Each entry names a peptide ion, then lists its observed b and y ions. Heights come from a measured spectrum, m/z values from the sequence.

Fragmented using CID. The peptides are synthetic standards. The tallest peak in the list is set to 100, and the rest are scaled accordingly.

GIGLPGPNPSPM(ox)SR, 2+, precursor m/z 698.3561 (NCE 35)
228.134 3 b3
262.151 1 y2
341.218 5 b4
409.186 1 y3
438.271 1 b5
451.213 2 y8²⁺
479.724 1 y9²⁺
495.293 1 b6
506.239 3 y4
528.251 100 y10²⁺
584.793 4 y11²⁺
592.345 1 b7
593.271 1 y5
613.303 5 y12²⁺
669.845 1 y13²⁺
690.324 12 y6
706.388 1 b8
803.441 1 b9
804.367 1 y7
890.473 2 b10
901.420 3 y8
958.441 3 y9
987.526 1 b11
1055.494 47 y10
1134.561 1 b12
1168.578 1 y11
1221.593 1 b13
1225.599 1 y12

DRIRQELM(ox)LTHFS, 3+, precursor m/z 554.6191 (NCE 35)
193.113 1 b3²⁺
246.116 1 y4²⁺
253.118 7 y2
271.164 1 b4²⁺
272.135 1 b2
335.193 1 b5²⁺
376.176 1 y6²⁺
385.219 1 b3
390.177 2 y3
399.714 1 b6²⁺
432.718 2 y7²⁺
456.257 5 b7²⁺
491.225 1 y4
497.239 5 y8²⁺
529.774 3 b8²⁺
541.320 3 b4
561.268 1 y9²⁺
586.316 3 b9²⁺
604.309 3 y5
636.840 15 b10²⁺
639.319 2 y10²⁺
669.379 1 b5
705.370 100 b11²⁺
751.344 2 y6
778.904 1 b12²⁺
798.422 1 b6
864.428 1 y7
911.506 1 b7
993.471 1 y8
1058.541 1 b8
1121.530 1 y9

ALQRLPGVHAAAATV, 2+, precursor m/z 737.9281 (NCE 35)
219.134 1 y2
290.171 1 y3
313.187 1 b3
361.208 1 y4
370.208 1 y8²⁺
398.719 1 y9²⁺
418.261 1 b8²⁺
432.245 1 y5
469.288 8 b4
486.791 22 b9²⁺
503.282 2 y6
522.309 50 b10²⁺
557.828 60 b11²⁺
581.838 1 y12²⁺
582.372 27 b5
593.346 100 b12²⁺
628.865 96 b13²⁺
640.341 15 y7
645.867 4 y13²⁺
679.389 54 b14²⁺
679.425 54 b6
702.410 1 y14²⁺
796.431 1 y9
835.515 38 b8
893.484 22 y10
972.574 19 b9
1006.568 3 y11
1043.611 13 b10
1114.648 5 b11
1162.669 2 y12
1185.685 2 b12
1256.722 1 b13
1290.728 1 y13
1357.770 1 b14

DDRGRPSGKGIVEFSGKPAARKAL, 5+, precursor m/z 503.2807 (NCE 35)
166.121 1 y3²⁺
186.796 2 y5³⁺
200.766 5 b5³⁺
203.139 2 y2
231.061 2 b2
233.117 1 b6³⁺
244.171 1 y4²⁺
262.128 1 b7³⁺
279.690 1 y5²⁺
281.135 1 b8³⁺
285.524 1 y8³⁺
300.646 9 b5²⁺
304.531 1 y9³⁺
315.208 1 y6²⁺
323.834 2 b9³⁺
331.234 1 y3
333.542 6 y10³⁺
342.841 2 b10³⁺
349.172 1 b6²⁺
363.735 74 y7²⁺
380.535 4 b11³⁺
382.565 28 y11³⁺
387.162 2 b3
421.199 3 b8²⁺
425.579 5 y12³⁺
427.782 12 y8²⁺
444.184 2 b4
456.293 27 y9²⁺
456.572 27 b13³⁺
458.602 17 y13³⁺
485.247 23 b9²⁺
487.335 15 y4
496.296 22 y14³⁺
499.809 1 y10²⁺
505.595 1 b14³⁺
513.757 6 b10²⁺
515.303 3 y15³⁺
534.606 7 b15³⁺
553.613 8 b16³⁺
558.372 13 y5
570.299 36 b11²⁺
573.343 100 y11²⁺
596.311 69 b17³⁺
600.285 4 b5
606.019 7 y18³⁺
619.834 22 b12²⁺
629.409 31 y6
637.864 77 y12²⁺
638.370 77 y19³⁺
652.341 1 b19³⁺
676.020 4 b20³⁺
684.355 32 b13²⁺
687.399 17 y13²⁺
690.404 3 y20³⁺
697.338 5 b6
709.411 2 y21³⁺
726.462 56 y7
743.941 4 y14²⁺
757.889 6 b14²⁺
761.445 1 y22³⁺
770.752 1 b22³⁺
772.451 3 y15²⁺
784.370 1 b7
794.431 1 b23³⁺
799.787 1 y23³⁺
801.405 7 b15²⁺
829.916 17 b16²⁺
841.391 1 b8
854.557 1 y8
865.010 1 y17²⁺
908.526 1 y18²⁺
911.578 1 y9
998.611 1 y10
1063.613 1 y21²⁺

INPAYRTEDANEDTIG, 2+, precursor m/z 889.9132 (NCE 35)
290.171 1 y3
325.187 1 b3
396.224 1 b4
405.198 1 y4
534.241 2 y5
559.287 2 b5
566.275 1 b10²⁺
623.297 2 b11²⁺
648.284 5 y6
687.818 3 b12²⁺
692.305 1 y12²⁺
715.389 12 b6
719.321 5 y7
745.331 13 b13²⁺
776.350 83 y14²⁺
795.855 100 b14²⁺
816.436 10 b7
833.371 6 y15²⁺
852.397 94 b15²⁺
945.479 14 b8
963.390 2 y9
1060.506 13 b9
1064.438 4 y10
1131.543 18 b10
1220.539 7 y11
1245.586 13 b11
1374.628 11 b12
1383.602 5 y12
1454.639 1 y13
1489.655 7 b13
1551.692 8 y14
1590.703 3 b14
1665.735 1 y15

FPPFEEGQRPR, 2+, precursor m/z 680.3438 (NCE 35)
245.128 11 b2
272.172 13 y2
307.180 17 y5²⁺
342.181 5 b3
371.701 13 y6²⁺
428.273 3 y3
436.223 9 y7²⁺
489.250 9 b4
509.757 3 y8²⁺
544.762 1 b9²⁺
556.331 3 y4
558.283 100 y9²⁺
593.288 11 b10²⁺
606.810 45 y10²⁺
613.353 33 y5
618.292 19 b5
742.395 20 y6
747.335 14 b6
804.356 1 b7
871.438 3 y7
932.415 2 b8
1018.506 12 y8
1088.516 11 b9
1115.559 27 y9
1185.569 4 b10
1212.612 1 y10

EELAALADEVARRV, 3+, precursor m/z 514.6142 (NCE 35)
215.648 1 y3²⁺
251.166 1 y4²⁺
259.092 1 b2
274.187 1 y2
300.701 2 y5²⁺
365.222 5 y6²⁺
372.177 1 b3
422.735 6 y7²⁺
430.288 1 y3
443.214 1 b4
458.254 56 y8²⁺
501.326 1 y4
514.796 1 y9²⁺
550.315 100 y10²⁺
585.833 27 y11²⁺
600.394 1 y5
627.335 1 b6
642.375 17 y12²⁺
698.372 1 b7
706.896 1 y13²⁺
729.437 1 y6
813.399 1 b8
844.464 1 y7
915.501 1 y8
1099.622 1 y10
1112.547 1 b11

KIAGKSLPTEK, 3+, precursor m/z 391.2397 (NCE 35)
138.581 1 y2²⁺
147.113 4 y1
157.115 1 b3²⁺
189.105 1 y3²⁺
237.632 17 y4²⁺
242.186 2 b2
249.674 3 b5²⁺
276.155 9 y2
293.190 1 b6²⁺
294.174 3 y5²⁺
313.223 3 b3
337.690 4 y6²⁺
349.732 8 b7²⁺
370.245 7 b4
377.203 6 y3
398.258 1 b8²⁺
401.737 1 y7²⁺
430.248 7 y8²⁺
448.782 1 b9²⁺
465.766 40 y9²⁺
474.256 59 y4
498.340 19 b5
513.303 14 b10²⁺
522.308 100 y10²⁺
585.372 1 b6
587.340 6 y5
674.372 10 y6
698.456 2 b7
795.509 1 b8
802.467 1 y7
859.488 1 y8
896.556 1 b9
930.525 1 y9
1025.599 1 b10

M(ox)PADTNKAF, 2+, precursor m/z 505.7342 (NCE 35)
166.086 28 y1
237.123 28 y2
245.095 30 b2
316.133 19 b3
348.172 2 y6²⁺
365.218 7 y3
383.690 2 y7²⁺
387.676 17 b7²⁺
423.195 100 b8²⁺
431.159 16 b4
432.217 25 y8²⁺
479.261 13 y4
532.207 4 b5
580.309 18 y5
646.250 9 b6
695.336 43 y6
766.373 43 y7
774.345 45 b7
845.382 28 b8
863.426 12 y8

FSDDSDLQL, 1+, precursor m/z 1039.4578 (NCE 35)
350.135 1 b3
373.245 1 y3
465.162 5 b4
488.271 1 y4
552.194 4 b5
575.304 3 y5
667.221 19 b6
690.330 1 y6
780.305 56 b7
805.357 3 y7
892.389 1 y8
908.363 100 b8

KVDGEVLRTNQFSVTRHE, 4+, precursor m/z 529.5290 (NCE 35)
147.745 1 y3³⁺
148.060 1 y1
172.102 1 b3²⁺
181.428 1 y4³⁺
214.450 1 y5³⁺
221.114 1 y3²⁺
228.171 1 b2
243.461 1 y6³⁺
265.134 1 b5²⁺
271.638 4 y4²⁺
285.119 3 y2
292.484 1 y7³⁺
314.669 1 b6²⁺
321.172 6 y5²⁺
333.526 1 b9³⁺
335.170 1 y8³⁺
343.198 3 b3
364.688 12 y6²⁺
371.211 2 b7²⁺
371.540 2 b10³⁺
373.184 1 y9³⁺
400.219 1 b4
414.226 7 b11³⁺
438.222 10 y7²⁺
441.220 8 y3
449.261 4 b8²⁺
463.249 2 b12³⁺
492.260 12 b13³⁺
496.595 1 y12³⁺
502.251 4 y8²⁺
525.283 1 b14³⁺
529.262 1 b5
529.618 1 y13³⁺
542.268 46 y4
556.807 16 b10²⁺
558.965 3 b15³⁺
559.273 3 y9²⁺
572.632 2 y14³⁺
591.639 24 y15³⁺
609.797 2 y10²⁺
610.999 15 b16³⁺
620.836 96 b11²⁺
628.330 6 b6
641.337 39 y5
663.005 100 y17³⁺
694.370 21 b12²⁺
728.369 65 y6
737.886 19 b13²⁺
741.414 1 b7
744.389 9 y12²⁺
787.420 4 b14²⁺
793.924 7 y13²⁺
837.944 1 b15²⁺
858.445 2 y14²⁺
875.437 7 y7
886.956 8 y15²⁺
897.515 1 b8
915.995 2 b16²⁺
944.469 4 y16²⁺
984.524 1 b17²⁺
998.563 1 b9
1003.496 1 y8
1112.606 1 b10
1218.586 1 y10
1240.664 1 b11
1374.687 1 y11

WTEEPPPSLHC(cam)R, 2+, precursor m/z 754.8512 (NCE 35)
288.134 3 b2
335.150 2 y2
385.192 3 y6²⁺
417.177 4 b3
433.719 7 y7²⁺
472.209 6 y3
482.245 24 y8²⁺
546.219 17 b4
585.293 4 y4
643.272 4 b5
661.812 2 y11²⁺
672.325 3 y5
740.325 2 b6
769.377 5 y6
837.378 1 b7
866.430 13 y7
924.410 1 b8
963.483 100 y8
1037.494 3 b9
1092.526 5 y9
1174.553 2 b10
1221.568 3 y10
1322.616 1 y11
1334.583 2 b11

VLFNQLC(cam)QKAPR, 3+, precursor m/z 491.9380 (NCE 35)
172.108 1 y3²⁺
175.119 1 y1
213.160 7 b2
236.156 1 y4²⁺
272.172 1 y2
300.185 1 y5²⁺
343.209 1 y3
360.228 1 b3
380.200 4 y6²⁺
436.742 5 y7²⁺
471.304 2 y4
474.271 3 b4
500.771 2 y8²⁺
557.793 7 y9²⁺
566.303 1 b9²⁺
599.362 1 y5
601.821 1 b10²⁺
602.330 1 b5
631.327 100 y10²⁺
650.348 1 b11²⁺
687.869 8 y11²⁺
715.414 1 b6
759.393 1 y6
872.477 1 y7
875.444 1 b7
1003.503 1 b8
1114.579 1 y9